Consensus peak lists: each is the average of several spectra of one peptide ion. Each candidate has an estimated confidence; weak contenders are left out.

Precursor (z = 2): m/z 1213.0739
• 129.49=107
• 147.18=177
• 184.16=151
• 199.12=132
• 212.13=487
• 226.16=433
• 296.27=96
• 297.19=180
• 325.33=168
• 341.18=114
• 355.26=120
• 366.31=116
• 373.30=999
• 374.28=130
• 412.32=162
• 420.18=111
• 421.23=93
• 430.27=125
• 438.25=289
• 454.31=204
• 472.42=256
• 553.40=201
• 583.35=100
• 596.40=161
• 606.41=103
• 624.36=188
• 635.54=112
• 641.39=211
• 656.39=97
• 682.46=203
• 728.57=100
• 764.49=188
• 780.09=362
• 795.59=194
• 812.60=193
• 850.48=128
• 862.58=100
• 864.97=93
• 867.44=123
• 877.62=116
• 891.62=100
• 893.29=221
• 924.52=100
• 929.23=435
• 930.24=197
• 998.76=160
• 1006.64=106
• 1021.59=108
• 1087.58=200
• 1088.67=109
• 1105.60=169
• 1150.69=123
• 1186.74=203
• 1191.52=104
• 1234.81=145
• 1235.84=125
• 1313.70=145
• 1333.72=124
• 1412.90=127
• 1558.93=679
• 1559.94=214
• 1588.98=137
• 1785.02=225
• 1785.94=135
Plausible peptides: {"ENADPNPEPQVEVEIEYVPEK": "confident"}
Modifications: none
Theoretical neutral mass: 2424.1333 Da
Explained intensity: 57%
Peak annotations:
373.30 y3
1558.93 y13
226.16 b2-H2O
780.09 y13^2
472.42 y4
1785.02 y15
893.29 y15^2
1559.94 y13 M+1
641.39 b6
454.31 y4-H2O
1087.58 y9-H2O
624.36 b6-NH3
764.49 y6
297.19 b3-H2O
147.18 y1
1105.60 y9
412.32 b4-H2O
998.76 y17^2
1234.81 y10
1785.94 y15 M+1
374.28 y3 M+1
850.48 b8-NH3
1235.84 y10 M+1
430.27 b4
1333.72 y11
867.44 b8
355.26 y3-H2O
877.62 y7
635.54 y5
1006.64 y8
1191.52 b11

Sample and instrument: In terms of species, the sample is from Zea mays. Fragmentation mode: HCD. Fragment tolerance: 0.5 m/z.